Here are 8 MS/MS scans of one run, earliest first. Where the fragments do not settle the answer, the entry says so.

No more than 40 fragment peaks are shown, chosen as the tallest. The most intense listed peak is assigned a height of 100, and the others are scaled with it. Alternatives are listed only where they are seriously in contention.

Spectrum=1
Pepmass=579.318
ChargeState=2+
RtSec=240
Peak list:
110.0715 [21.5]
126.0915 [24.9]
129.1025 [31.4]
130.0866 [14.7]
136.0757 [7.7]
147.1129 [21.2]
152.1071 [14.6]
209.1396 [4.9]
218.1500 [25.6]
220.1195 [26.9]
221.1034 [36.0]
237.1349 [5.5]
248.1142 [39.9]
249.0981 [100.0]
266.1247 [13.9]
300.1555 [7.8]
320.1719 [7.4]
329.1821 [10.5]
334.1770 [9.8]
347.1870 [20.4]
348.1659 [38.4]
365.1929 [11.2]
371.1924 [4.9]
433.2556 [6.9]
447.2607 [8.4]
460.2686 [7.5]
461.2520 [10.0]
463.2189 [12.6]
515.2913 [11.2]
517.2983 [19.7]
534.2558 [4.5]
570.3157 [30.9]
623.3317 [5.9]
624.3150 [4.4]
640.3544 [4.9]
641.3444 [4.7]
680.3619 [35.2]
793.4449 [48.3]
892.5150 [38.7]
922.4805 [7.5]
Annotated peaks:
147.1129  y1 +K
218.1500  y2 +A
517.2983  y4 +K[Acetyl]E
680.3619  y5 +Y
793.4449  y6 +I
892.5150  y7 +V
515.2913  y8++ +H
266.1247  b2 +QH
365.1929  b3 +V
641.3444  b5 +IY
129.1025  y1-H2O
130.0866  y1-NH3
329.1821  y3-H2O
248.1142  b2-H2O
249.0981  b2-NH3
348.1659  b3-NH3
460.2686  b4-H2O
461.2520  b4-NH3
623.3317  b5-H2O
624.3150  b5-NH3
922.4805  b7-H2O
570.3157  p-H2O++
209.1396  internal HV-CO
237.1349  internal HV
300.1555  internal K[Acetyl]E
334.1770  internal YK[Acetyl]
371.1924  internal K[Acetyl]EA
447.2607  internal IYK[Acetyl]
463.2189  internal YK[Acetyl]E
534.2558  internal YK[Acetyl]EA
110.0715  imm(H)
126.0915  imm(K(ac)-NH3)
136.0757  imm(Y)
Likeliest peptide: QHVIYK[Acetyl]EAK 70% or something unlisted 30%

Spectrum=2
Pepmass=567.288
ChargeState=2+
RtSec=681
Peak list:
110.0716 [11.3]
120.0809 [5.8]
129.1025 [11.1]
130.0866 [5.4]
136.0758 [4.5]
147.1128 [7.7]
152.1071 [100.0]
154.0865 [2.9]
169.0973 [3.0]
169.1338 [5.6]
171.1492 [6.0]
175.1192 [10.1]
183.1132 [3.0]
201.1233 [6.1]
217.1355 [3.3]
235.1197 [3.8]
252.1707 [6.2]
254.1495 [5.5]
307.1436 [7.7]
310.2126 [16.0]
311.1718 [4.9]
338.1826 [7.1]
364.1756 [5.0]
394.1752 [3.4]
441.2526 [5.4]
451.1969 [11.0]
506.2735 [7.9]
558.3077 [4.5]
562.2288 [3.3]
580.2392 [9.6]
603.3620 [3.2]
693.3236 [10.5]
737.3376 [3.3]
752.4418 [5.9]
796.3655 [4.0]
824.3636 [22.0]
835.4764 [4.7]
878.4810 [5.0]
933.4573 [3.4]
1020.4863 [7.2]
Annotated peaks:
147.1128  y1 +K
307.1436  y2 +C[Carbamidomethyl]
394.1752  y3 +S
451.1969  y4 +G
580.2392  y5 +E
693.3236  y6 +I
824.3636  y7 +M
1020.4863  y8 +K[Crotonyl]
310.2126  b2 +IK[Crotonyl]
441.2526  b3 +M
129.1025  y1-H2O
130.0866  y1-NH3
562.2288  y5-H2O
Likeliest peptide: IK[Crotonyl]MIEGSC[Carbamidomethyl]K 90%
Chemical formula: C48H84N12O15S2; Bonds covered: 8 of 8

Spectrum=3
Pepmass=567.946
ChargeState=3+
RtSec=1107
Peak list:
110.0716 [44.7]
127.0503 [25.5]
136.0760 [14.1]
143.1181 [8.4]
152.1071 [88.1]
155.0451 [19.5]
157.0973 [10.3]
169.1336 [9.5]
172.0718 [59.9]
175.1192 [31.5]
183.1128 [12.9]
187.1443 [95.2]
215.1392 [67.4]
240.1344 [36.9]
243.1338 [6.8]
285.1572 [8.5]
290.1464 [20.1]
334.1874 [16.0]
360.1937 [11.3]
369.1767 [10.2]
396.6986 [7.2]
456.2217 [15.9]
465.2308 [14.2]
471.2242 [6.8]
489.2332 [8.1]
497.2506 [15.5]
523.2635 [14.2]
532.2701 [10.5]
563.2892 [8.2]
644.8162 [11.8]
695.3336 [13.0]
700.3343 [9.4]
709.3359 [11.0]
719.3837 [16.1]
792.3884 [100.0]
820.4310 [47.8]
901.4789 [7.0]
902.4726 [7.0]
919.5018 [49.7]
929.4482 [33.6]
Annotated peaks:
175.1192  y1 +R
290.1464  y2 +D
532.2701  y4 +LE
695.3336  y5 +Y
792.3884  y6 +P
396.6986  y6++
929.4482  y7 +H
465.2308  y7++
563.2892  y8++ +K[Crotonyl]
644.8162  y9++ +Y
709.3359  y10++ +E
172.0718  b2 +GN
285.1572  b3 +L
456.2217  y7-H2O++
700.3343  y10-H2O++
155.0451  b2-NH3
215.1392  internal LE-CO
243.1338  internal LE
334.1874  internal K[Crotonyl]H
360.1937  internal YK[Crotonyl]
471.2242  internal EYK[Crotonyl]-H2O
489.2332  internal EYK[Crotonyl]
497.2506  internal YK[Crotonyl]H
110.0716  imm(H)
136.0760  imm(Y)
Likeliest peptide: GNLEYK[Crotonyl]HPYLEDR 90%
Chemical formula: C77H112N20O24; Bonds covered: 10 of 12

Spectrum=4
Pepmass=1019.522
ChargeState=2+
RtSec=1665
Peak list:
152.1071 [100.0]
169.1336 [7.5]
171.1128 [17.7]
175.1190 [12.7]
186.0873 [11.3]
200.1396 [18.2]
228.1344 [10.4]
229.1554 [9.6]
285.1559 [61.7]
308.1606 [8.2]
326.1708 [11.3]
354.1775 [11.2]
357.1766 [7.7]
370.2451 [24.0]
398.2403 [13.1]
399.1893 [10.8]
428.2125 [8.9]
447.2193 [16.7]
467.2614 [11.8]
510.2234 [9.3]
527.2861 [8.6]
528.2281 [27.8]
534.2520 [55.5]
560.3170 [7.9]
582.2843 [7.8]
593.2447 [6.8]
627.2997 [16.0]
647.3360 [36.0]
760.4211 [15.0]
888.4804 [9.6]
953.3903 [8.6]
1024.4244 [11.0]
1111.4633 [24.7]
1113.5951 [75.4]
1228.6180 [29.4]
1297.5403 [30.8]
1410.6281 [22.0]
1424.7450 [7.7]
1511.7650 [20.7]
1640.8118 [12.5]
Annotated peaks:
447.2193  y4
534.2520  y5 +S
647.3360  y6 +I
760.4211  y7 +I
888.4804  y8 +Q
1113.5951  y10 +PQ
1228.6180  y11 +D
1424.7450  y12 +K[Crotonyl]
1511.7650  y13 +S
1640.8118  y14 +E
171.1128  b2 +VA
285.1559  b3 +N
398.2403  b4 +I
527.2861  b5 +E
370.2451  a4
186.0873  internal AN
200.1396  internal NI-CO
228.1344  internal NI
354.1775  internal PQQ
357.1766  internal NIE
399.1893  internal SK[Crotonyl]D
428.2125  internal ANIE
467.2614  internal PQQI
528.2281  internal ESK[Crotonyl]D
Likeliest peptide: VANIESK[Crotonyl]DPQQIISGNEK 90%
Chemical formula: C87H144N24O32; Bonds covered: 12 of 17

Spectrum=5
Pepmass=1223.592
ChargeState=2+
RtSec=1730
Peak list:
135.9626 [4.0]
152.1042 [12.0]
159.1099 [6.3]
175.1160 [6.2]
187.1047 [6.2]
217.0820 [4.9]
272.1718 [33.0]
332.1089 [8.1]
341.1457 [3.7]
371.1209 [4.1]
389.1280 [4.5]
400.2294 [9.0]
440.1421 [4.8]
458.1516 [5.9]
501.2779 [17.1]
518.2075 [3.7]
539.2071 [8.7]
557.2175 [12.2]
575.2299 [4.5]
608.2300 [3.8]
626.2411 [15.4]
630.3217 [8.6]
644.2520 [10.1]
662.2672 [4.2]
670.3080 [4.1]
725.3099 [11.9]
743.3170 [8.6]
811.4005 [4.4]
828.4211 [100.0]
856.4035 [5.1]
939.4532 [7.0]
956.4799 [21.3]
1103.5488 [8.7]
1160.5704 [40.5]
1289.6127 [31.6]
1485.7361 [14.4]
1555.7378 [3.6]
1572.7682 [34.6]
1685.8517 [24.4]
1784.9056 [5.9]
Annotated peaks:
175.1160  y1 +R
272.1718  y2 +P
400.2294  y3 +Q
501.2779  y4 +T
630.3217  y5 +E
828.4211  y7 +PT
956.4799  y8 +Q
1103.5488  y9 +F
1160.5704  y10 +G
1289.6127  y11 +E
1485.7361  y12 +K[Crotonyl]
1572.7682  y13 +S
1685.8517  y14 +L
1784.9056  y15 +V
187.1047  b2 +SV
518.2075  b5 +SED
575.2299  b6 +G
662.2672  b7 +S
811.4005  y7-NH3
939.4532  y8-NH3
1555.7378  y13-NH3
557.2175  b6-H2O
644.2520  b7-H2O
743.3170  b8-H2O
856.4035  b9-H2O
217.0820  internal SE
332.1089  internal SED
389.1280  internal SEDG
Likeliest peptide: SVSEDGSVLSK[Crotonyl]EGFQPTETQPR 90%
Chemical formula: C104H164N28O40; Bonds covered: 17 of 21

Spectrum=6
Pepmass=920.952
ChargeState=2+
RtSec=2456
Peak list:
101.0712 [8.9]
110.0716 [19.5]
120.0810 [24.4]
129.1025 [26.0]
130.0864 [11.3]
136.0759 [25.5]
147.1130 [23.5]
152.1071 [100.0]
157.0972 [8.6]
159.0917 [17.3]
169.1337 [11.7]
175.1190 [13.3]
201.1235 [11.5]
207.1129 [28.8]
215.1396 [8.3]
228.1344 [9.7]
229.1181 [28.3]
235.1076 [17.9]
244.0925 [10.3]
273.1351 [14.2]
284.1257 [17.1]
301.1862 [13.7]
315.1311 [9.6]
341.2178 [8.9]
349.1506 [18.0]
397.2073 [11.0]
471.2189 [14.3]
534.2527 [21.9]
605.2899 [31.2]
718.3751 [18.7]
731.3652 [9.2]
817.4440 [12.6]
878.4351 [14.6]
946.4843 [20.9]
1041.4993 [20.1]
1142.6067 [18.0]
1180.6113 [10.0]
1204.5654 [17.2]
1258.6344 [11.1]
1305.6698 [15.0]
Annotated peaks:
147.1130  y1 +K
534.2527  y5
605.2899  y6 +A
718.3751  y7 +I
817.4440  y8 +V
946.4843  y9 +E
1142.6067  y10 +K[Crotonyl]
1305.6698  y11 +Y
235.1076  b2 +SF
349.1506  b3 +N
129.1025  y1-H2O
130.0864  y1-NH3
207.1129  a2
201.1235  internal EV-CO
229.1181  internal EV
120.0810  imm(F)
136.0759  imm(Y)
159.0917  imm(W)
Likeliest peptide: SFNWYK[Crotonyl]EVIASNGEK with an M+1 precursor 90%
Chemical formula: C85H122N20O26; Bonds covered: 10 of 14

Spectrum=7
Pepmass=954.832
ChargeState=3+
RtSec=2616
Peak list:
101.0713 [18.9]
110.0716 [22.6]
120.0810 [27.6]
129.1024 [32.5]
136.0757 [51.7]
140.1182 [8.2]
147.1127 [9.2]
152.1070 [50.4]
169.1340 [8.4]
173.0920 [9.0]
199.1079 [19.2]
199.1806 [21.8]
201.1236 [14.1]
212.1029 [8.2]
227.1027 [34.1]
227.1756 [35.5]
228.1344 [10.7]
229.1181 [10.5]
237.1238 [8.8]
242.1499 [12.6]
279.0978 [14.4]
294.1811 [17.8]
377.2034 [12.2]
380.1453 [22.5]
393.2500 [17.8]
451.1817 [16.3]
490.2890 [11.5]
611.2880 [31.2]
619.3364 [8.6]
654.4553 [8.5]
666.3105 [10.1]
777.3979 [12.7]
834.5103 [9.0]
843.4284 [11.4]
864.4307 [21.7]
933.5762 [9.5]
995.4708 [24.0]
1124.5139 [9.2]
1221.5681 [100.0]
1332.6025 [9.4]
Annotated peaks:
147.1127  y1 +K
377.2034  y3 +TE
490.2890  y4 +L
619.3364  y5 +E
777.3979  y7 +SA
864.4307  y8 +S
995.4708  y9 +M
1124.5139  y10 +E
1221.5681  y11 +P
611.2880  y11++
227.1756  b2 +IL
129.1024  y1-H2O
1332.6025  y12-NH3
666.3105  y12-H2O++
199.1806  a2
173.0920  internal AT
199.1079  internal PE-CO
201.1236  internal DL-CO
227.1027  internal PE
228.1344  internal IN
229.1181  internal DL
242.1499  internal LQ
279.0978  internal YD
380.1453  internal TYD
451.1817  internal ATYD
101.0713  imm(Q)
136.0757  imm(Y)
Likeliest peptide: ILINSP[Oxidation]K[Crotonyl]VATYDLQPEMSSAELTEK with an M+1 precursor 40% or something unlisted 60%

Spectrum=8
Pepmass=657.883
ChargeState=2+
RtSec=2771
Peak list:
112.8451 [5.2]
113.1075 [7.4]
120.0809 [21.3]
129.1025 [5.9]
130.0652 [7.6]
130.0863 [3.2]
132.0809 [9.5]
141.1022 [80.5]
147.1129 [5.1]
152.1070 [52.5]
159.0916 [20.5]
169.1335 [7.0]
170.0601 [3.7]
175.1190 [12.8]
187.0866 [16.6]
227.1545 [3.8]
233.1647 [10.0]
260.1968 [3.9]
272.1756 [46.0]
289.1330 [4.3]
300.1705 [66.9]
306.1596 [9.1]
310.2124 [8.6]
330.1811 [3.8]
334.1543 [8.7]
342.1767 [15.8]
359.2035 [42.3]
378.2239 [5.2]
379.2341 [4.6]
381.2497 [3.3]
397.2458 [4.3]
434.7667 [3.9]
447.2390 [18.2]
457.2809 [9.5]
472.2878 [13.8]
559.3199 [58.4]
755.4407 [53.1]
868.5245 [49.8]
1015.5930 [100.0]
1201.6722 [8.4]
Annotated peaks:
175.1190  y1 +R
359.2035  y3 +PS
472.2878  y4 +L
559.3199  y5 +S
755.4407  y6 +K[Crotonyl]
378.2239  y6++
868.5245  y7 +L
434.7667  y7++
1015.5930  y8 +F
1201.6722  y9 +W
300.1705  b2 +IW
447.2390  b3 +F
342.1767  y3-NH3
272.1756  a2
306.1596  internal WF-CO
310.2124  internal LK[Crotonyl]
334.1543  internal WF
379.2341  internal LK[Crotonyl]S-H2O
397.2458  internal LK[Crotonyl]S
457.2809  internal FLK[Crotonyl]
120.0809  imm(F)
159.0916  imm(W)
Likeliest peptide: IWFLK[Crotonyl]SLPSR 90%
Chemical formula: C65H99N15O14; Bonds covered: 8 of 9

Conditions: Biological source: Escherichia coli. Whole-cell protein digested with trypsin; crotonyl-lysine peptides enriched with anti-crotonyl resin; nanoLC on a 15 cm C18 column with a 40 min gradient; NSI Q Exactive Plus MS/MS. Sample conditions: material: whole-cell protein; genotype: wild type; extract: crotonyl-lysine peptide enrichment. For digestion, trypsin was used. Fragmented using HCD.